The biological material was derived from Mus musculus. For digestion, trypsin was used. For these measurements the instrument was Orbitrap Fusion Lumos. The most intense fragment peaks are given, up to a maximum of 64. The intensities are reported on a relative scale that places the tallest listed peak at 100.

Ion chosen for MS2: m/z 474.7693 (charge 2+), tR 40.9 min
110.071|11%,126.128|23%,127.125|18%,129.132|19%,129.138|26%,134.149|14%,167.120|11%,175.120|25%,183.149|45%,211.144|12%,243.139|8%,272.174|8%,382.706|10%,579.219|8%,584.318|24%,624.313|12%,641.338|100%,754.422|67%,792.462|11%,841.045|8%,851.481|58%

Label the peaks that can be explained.
167.120 (a2); 175.120 (y1); 183.149 (internal PL-CO); 211.144 (internal PL); 272.174 (y2); 584.318 (y5); 624.313 (y6-NH3); 641.338 (y6); 754.422 (y7); 851.481 (y8)

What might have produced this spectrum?
PPLGPTNPR [near certain]

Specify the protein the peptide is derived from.
Ras/Rap GTPase-activating protein SynGAP (Syngap1, F6SEU4), residues 1297 to 1305.

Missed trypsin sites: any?
No missed sites.

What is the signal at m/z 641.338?
That peak, m/z 641.338, is y6: the last 6 residues (GPTNPR), charge 1+.